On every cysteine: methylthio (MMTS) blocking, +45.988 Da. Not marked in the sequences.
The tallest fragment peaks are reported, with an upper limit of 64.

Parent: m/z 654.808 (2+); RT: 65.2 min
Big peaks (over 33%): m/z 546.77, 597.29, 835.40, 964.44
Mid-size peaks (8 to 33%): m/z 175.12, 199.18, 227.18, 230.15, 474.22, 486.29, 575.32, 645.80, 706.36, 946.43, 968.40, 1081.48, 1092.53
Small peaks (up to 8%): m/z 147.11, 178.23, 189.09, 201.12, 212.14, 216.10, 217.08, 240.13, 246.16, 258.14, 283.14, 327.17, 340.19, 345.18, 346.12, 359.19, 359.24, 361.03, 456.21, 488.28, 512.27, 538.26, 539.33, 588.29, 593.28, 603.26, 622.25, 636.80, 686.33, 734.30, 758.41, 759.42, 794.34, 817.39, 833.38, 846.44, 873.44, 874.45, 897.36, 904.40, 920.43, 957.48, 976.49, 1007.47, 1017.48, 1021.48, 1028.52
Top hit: DTKEEMSELAR
Confidence in the match: 99%
Alternative assignments: n/a
PTMs: none | Calculated mass: 1307.6027 Da | Bond coverage: 10 of 10 | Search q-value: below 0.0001 | Protein: Unconventional myosin-XVIIIa (Myo18a, Q9JMH9) | Residues: 1878-1888 | Organism: Mus musculus
Annotated peaks:
175.12 → y1
189.09 → a2
212.14 → int(TK-18)
217.08 → b2
230.15 → int(TK)
240.13 → int(KE-18)
246.16 → y2
258.14 → int(KE)
327.17 → b3-18
345.18 → b3
359.19 → int(TKE)
359.24 → y3
456.21 → b4-18
474.22 → b4
488.28 → y4
538.26 → y9-17^2
546.77 → y9^2
575.32 → y5
588.29 → y10-18^2
597.29 → y10^2
603.26 → b5
645.80 → precursor-18^2
706.36 → y6
734.30 → b6
817.39 → y7-18
835.40 → y7
946.43 → y8-18
964.44 → y8
1092.53 → y9

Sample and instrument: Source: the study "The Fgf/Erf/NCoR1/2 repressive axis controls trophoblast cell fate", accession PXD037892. The sample was taken from Mus musculus. enzyme=trypsin. Fragmentation: HCD.